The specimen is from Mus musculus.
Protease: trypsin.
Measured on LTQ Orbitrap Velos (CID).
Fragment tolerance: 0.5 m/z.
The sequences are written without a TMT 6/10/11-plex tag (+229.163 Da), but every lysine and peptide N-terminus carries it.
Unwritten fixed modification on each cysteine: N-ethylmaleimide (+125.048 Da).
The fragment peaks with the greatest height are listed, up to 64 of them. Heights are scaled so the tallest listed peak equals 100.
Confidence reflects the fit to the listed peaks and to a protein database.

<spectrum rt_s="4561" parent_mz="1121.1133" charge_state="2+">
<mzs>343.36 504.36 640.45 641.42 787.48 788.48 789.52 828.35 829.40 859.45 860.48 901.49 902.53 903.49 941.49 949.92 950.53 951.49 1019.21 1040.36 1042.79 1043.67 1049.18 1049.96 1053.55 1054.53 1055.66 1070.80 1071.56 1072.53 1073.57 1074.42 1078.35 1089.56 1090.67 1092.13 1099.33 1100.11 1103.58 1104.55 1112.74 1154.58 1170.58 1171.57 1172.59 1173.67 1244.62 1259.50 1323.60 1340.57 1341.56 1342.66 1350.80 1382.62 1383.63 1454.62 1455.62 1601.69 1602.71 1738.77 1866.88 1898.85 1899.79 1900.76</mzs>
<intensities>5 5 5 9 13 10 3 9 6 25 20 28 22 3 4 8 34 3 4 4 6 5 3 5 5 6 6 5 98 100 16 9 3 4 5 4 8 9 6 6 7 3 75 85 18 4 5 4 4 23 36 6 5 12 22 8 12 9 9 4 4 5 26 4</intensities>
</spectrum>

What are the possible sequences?
- LPSLFNPGDPDAFHQK - 99%

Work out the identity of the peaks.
[(343.36, "b1"), (504.36, "y2"), (640.45, "b4"), (641.42, "y3"), (787.48, "b5"), (859.45, "y5"), (901.49, "b6"), (949.92, "y15^2+"), (1053.55, "y7-H2O"), (1054.53, "y7-NH3"), (1071.56, "y7"), (1170.58, "b9"), (1323.60, "y10-NH3"), (1340.57, "y10"), (1382.62, "b11"), (1454.62, "y11"), (1601.69, "y12"), (1602.71, "y12 isotope"), (1898.85, "y15")]

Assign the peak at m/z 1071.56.
The peak at m/z 1071.56 comes from y7, that is, the last 7 residues (PDAFHQK), charge 1+.

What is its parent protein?
Conserved oligomeric Golgi complex subunit 2 (Cog2, Q921L5), residues 328 to 343.

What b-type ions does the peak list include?
b1, b4, b5, b6, b9 and b11.